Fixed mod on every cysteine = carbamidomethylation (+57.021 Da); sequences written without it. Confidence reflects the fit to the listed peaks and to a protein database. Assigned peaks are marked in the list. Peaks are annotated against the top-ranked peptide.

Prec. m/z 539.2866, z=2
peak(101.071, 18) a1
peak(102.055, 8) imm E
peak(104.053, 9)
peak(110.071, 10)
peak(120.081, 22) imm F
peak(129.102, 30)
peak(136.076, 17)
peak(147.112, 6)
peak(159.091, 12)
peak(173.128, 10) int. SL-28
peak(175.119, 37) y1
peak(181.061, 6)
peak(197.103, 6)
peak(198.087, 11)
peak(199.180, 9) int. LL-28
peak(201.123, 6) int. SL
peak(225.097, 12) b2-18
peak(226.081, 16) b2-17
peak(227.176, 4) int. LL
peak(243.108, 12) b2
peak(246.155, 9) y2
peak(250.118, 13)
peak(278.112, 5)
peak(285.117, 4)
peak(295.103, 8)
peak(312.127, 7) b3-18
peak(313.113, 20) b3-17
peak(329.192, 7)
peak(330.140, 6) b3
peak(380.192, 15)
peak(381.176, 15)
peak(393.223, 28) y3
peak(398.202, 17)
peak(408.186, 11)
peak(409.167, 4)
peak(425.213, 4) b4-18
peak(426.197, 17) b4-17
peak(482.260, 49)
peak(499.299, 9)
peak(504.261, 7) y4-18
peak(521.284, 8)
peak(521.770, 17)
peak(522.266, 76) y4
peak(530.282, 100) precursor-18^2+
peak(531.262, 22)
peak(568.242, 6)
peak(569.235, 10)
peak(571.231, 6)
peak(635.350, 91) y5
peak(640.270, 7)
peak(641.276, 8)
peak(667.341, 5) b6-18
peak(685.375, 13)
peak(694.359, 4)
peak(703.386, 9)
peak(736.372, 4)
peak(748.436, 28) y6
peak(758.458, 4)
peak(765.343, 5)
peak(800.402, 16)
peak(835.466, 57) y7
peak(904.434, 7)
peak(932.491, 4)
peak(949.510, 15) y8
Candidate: QNSLLEFAR
Estimated confidence: 99%
Close rivals: n/a
Modified residues: none
Molecular formula: C47H76N14O15
Cleavages seen: 8 of 8
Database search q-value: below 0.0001
Observed mass: 1076.559 Da

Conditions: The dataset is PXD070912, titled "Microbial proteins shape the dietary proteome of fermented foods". Sample conditions: material: tempeh; extract: SDS lysate, S-Trap tryptic peptides. Digestion was done with trypsin. Spectra from Orbitrap Exploris 480, fragmentation method HCD.